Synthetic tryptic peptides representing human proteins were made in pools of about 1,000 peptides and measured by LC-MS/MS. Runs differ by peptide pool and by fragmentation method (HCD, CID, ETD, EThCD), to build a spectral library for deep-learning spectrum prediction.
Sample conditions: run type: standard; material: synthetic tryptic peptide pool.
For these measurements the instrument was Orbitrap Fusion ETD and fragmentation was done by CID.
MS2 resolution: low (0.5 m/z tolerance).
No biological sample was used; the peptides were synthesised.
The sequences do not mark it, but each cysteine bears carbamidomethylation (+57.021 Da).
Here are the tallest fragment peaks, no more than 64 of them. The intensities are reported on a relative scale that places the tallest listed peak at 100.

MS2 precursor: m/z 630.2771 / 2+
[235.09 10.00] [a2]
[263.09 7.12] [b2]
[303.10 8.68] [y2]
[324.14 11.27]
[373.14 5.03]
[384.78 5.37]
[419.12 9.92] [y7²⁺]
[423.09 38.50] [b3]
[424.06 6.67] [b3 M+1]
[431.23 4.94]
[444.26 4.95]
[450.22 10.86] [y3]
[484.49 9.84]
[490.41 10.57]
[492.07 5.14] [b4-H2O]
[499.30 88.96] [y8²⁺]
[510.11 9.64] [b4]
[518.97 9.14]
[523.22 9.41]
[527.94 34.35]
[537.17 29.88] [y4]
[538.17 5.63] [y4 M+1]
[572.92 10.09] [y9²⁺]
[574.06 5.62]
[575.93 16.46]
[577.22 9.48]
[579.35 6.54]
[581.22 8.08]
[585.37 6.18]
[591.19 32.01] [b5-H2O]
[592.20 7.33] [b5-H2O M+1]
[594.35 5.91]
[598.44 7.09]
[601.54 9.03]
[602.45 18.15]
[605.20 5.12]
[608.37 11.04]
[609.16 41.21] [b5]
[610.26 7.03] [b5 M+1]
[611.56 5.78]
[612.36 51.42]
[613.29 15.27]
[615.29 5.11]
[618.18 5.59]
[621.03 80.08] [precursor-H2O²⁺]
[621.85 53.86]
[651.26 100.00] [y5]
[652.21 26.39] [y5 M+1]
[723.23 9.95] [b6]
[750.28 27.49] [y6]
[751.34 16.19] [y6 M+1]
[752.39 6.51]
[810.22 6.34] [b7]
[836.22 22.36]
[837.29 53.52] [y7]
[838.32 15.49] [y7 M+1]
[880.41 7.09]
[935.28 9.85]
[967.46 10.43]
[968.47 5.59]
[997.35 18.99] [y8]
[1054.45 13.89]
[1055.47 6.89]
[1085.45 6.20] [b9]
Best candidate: DFCSVNSFQR
Certainty: 0.99
Monoisotopic mass: 1258.5401 Da
Precursor error: -0.3 ppm
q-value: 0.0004
Measured neutral mass: 1258.540 Da